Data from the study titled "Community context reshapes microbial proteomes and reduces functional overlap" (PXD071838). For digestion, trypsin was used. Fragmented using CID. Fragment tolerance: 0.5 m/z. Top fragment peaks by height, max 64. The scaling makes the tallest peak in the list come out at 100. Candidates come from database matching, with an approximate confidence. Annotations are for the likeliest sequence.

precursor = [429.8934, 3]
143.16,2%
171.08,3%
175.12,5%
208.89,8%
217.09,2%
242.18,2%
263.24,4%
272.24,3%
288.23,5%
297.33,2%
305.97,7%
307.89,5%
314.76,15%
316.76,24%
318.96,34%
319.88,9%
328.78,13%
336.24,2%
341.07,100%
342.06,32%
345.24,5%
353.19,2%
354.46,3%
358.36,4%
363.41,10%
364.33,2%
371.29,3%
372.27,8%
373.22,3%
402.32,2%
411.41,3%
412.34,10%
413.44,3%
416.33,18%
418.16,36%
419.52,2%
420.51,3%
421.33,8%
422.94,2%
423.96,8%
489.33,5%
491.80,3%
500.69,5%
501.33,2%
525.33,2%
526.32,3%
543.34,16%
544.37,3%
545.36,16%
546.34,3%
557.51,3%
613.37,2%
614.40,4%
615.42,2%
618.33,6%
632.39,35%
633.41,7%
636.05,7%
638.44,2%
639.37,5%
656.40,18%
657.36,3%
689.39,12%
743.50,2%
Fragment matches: y_1 175.12, y_2 288.23, y_3 416.33, y_3^2 208.89, y_4 545.36, y_5 632.39, y_5^2 316.76, b_4 543.34, b_5 656.40, b_5^2 328.78, b_6 743.50, b_6^2 372.27, b_9^2 557.51, y_5-18 614.40, b_4-17 526.32, b_6-18^2 363.41, b_4 iso1 544.37, y_4 iso1 546.34, y_5-18 iso1 615.42, y_5 iso1 633.41, b_5 iso1 657.36
Plausible peptides:
  QREEISEQIR (very high, 99%)
PTMs: none | Theoretical neutral mass: 1286.6579 Da | Mass error: +0.4 ppm | Cleavages seen: 6 of 9 | Organism: Butyrivibrio fibrisolvens | Measured neutral mass: 1286.658 Da | Residues the ladder does not order: Q1-E4